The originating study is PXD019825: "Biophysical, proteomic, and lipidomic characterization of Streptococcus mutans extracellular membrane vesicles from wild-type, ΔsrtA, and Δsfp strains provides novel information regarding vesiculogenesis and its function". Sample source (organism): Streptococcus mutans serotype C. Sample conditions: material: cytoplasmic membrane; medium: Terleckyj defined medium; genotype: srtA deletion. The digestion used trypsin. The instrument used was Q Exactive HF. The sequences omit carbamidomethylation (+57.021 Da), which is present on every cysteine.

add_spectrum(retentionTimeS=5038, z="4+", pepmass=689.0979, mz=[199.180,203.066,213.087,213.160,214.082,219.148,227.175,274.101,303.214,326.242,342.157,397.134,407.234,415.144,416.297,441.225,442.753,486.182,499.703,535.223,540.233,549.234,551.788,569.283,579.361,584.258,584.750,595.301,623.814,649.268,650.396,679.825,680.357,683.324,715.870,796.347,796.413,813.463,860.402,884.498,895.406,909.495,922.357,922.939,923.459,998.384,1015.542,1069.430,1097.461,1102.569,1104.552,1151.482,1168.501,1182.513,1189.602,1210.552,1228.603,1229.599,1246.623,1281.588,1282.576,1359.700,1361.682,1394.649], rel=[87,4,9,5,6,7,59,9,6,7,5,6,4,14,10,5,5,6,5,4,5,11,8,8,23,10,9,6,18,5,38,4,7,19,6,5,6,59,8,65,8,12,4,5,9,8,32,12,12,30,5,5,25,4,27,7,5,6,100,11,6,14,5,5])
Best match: ILVFGHQNPDSDAIGSSMAYAYLKR (confidence 99%)
Modified residues: none | Monoisotopic mass: 2752.3643 Da | Error: -0.6 ppm | Intensity explained: 75% | Backbone bonds with an ion: 15 of 24 | Taxon: Streptococcus mutans
Ions assigned: 199.180 [a2+] | 203.066 [int. DS] | 213.087 [int. PD] | 213.160 [int. LV] | 227.175 [b2+] | 274.101 [int. SDA] | 303.214 [y2+] | 326.242 [b3+] | 342.157 [int. FGH] | 407.234 [y6++] | 415.144 [int. PDSD] | 416.297 [y3+] | 441.225 [int. VFGH] | 442.753 [y7++] | 486.182 [int. PDSDA] | 551.788 [y9++] | 579.361 [y4+] | 595.301 [y10++] | 623.814 [y11++] | 650.396 [y5+] | 680.357 [y12++] | 715.870 [y13++] | 813.463 [y6+] | 884.498 [y7+] | 909.495 [b8+] | 922.939 [y17++] | 1015.542 [y8+] | 1102.569 [y9+] | 1104.552 [b10-NH3+] | 1189.602 [y10+] | 1228.603 [y11-H2O+] | 1229.599 [y11-NH3+] | 1246.623 [y11+] | 1359.700 [y12+]